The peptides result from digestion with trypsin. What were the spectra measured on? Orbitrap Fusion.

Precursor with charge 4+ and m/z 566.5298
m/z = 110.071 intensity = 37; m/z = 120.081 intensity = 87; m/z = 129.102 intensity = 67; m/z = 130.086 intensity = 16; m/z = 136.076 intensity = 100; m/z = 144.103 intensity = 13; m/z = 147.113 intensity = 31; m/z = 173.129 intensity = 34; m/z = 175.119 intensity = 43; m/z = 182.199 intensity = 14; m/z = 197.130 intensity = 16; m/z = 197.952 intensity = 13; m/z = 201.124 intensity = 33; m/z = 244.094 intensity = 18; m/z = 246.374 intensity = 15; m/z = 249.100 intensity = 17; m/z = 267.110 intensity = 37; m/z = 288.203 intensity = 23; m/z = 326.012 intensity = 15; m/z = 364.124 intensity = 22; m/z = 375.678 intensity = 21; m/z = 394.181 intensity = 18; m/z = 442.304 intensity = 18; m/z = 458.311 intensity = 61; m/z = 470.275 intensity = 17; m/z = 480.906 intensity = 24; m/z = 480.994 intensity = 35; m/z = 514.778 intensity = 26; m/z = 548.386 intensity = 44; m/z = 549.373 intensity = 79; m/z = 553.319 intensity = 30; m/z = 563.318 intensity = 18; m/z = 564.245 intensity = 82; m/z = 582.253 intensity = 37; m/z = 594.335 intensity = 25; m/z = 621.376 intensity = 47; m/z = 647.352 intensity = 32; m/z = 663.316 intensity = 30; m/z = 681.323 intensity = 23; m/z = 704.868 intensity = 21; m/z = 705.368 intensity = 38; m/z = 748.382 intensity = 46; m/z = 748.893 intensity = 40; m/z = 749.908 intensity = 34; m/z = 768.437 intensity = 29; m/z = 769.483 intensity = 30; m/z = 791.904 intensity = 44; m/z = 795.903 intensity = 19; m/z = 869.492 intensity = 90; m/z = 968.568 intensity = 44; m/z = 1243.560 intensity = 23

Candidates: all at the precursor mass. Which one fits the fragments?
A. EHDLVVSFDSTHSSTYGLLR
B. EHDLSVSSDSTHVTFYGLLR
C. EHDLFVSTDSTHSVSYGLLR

Result: B, EHDLSVSSDSTHVTFYGLLR. Match counts for b and y ions: 5 for A, 15 for B and 5 for C.

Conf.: high, 99%
Interpreted peaks:
imm H	110.071
imm F	120.081
imm Y	136.076
internal-LS-CO	173.129
y1	175.119
internal-LS	201.124
b2-H2O	249.100
b2	267.110
y2	288.203
b3-H2O	364.124
b7-H2O(2+)	375.678
y4	458.311
y9(2+)	553.319
b5-H2O	564.245
b5	582.253
y5	621.376
y11(2+)	647.352
b6-H2O	663.316
b6	681.323
y12(2+)	704.868
y13(2+)	748.382
y6	768.437
y14(2+)	791.904
y7	869.492
y8	968.568